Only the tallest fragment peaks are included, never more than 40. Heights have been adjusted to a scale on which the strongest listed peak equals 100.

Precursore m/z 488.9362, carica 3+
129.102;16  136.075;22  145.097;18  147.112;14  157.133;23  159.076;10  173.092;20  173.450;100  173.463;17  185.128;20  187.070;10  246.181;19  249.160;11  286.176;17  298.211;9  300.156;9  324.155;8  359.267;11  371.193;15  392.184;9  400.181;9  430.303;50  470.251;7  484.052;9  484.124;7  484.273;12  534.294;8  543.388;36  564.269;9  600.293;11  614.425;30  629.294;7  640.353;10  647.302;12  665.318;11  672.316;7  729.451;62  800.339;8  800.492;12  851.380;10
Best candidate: TALYDTADAIALVK
Probability: 99%
Monoisotopic mass: 1463.7872 Da; Explained intensity: 67%; Bond coverage: 11 of 13; Protein match: Large ribosomal subunit protein uL1 (rplA, C0DBQ8); Organism: [Clostridium] asparagiforme
Explained peaks:
729.451 → y7
430.303 → y4
543.388 → y5
614.425 → y6
157.133 → internal-AL-CO
136.075 → immonium Y
173.092 → b2
185.128 → internal-AL
246.181 → y2
145.097 → a2
286.176 → b3
129.102 → y1-H2O
371.193 → internal-ADAI
147.112 → y1
647.302 → b6-H2O
800.492 → y8
665.318 → b6
359.267 → y3
159.076 → internal-AD-CO
187.070 → internal-AD
851.380 → b8
300.156 → internal-DAI
564.269 → b5
298.211 → internal-IAL
392.184 → internal-LYD

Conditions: The sample: material: cell lysate; treatment: vehicle (DMSO); time: 4 h. Digest: trypsin. Mass spectrometer: Orbitrap Fusion.